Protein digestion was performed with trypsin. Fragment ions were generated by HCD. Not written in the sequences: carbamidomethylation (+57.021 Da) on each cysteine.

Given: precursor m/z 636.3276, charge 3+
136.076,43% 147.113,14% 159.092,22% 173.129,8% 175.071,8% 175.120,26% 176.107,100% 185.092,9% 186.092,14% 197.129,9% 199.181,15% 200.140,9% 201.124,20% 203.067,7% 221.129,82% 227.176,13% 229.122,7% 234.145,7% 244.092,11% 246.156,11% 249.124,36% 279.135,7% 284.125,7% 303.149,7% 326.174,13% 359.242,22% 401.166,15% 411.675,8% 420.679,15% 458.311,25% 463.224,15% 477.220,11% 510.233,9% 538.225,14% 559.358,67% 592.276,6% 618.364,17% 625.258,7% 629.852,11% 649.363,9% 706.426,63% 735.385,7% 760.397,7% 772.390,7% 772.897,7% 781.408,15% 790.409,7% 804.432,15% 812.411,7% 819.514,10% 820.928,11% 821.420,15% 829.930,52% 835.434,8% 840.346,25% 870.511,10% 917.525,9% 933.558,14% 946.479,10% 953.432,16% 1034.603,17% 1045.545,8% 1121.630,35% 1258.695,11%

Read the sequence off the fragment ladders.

Precursor m/z = 636.3276, charge = 3+, neutral mass = 1905.961 Da.

Here is the y series, read from the C-terminus and starting from water plus a proton (19.018):
y1 175.120: +156.102 = R
y2 246.156: +71.036 = A
y3 359.242: +113.086 = L/I
y4 458.311: +99.069 = V
y5 559.358: +101.047 = T
y6 706.426: +147.068 = F
y7 819.514: +113.088 = L/I
y8 933.558: +114.044 = N
y9 1034.603: +101.045 = T
y10 1121.630: +87.027 = S
y11 1258.695: +137.065 = H
Gap between the last y ion and the whole peptide (MH+): 648.27 = residues not identified by this step

That gives [648.27]HSTNLFTVLAR; these steps do not settle the rest. L is written for L/I.

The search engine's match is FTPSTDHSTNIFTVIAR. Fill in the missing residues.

648.27: FTPSTD, 648.276 by calculation
The whole peptide comes to 1905.958 Da, against 1905.961 measured.

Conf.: high
Fragment ions: internal TV-CO 173.129, y1 175.120, internal PS 185.092, internal TV 201.124, a2 221.129, y2 246.156, b2 249.124, y3 359.242, internal PSTD 401.166, y4 458.311, internal PSTDH 538.225, y5 559.358, b11-H2O^2 592.276, internal PSTDHS 625.258, y11^2 629.852, y6 706.426, y14-NH3^2 772.897, y14^2 781.408, y7 819.514, y15-H2O^2 820.928, y15-NH3^2 821.420, y15^2 829.930, y8 933.558, y9 1034.603, y10 1121.630, y11 1258.695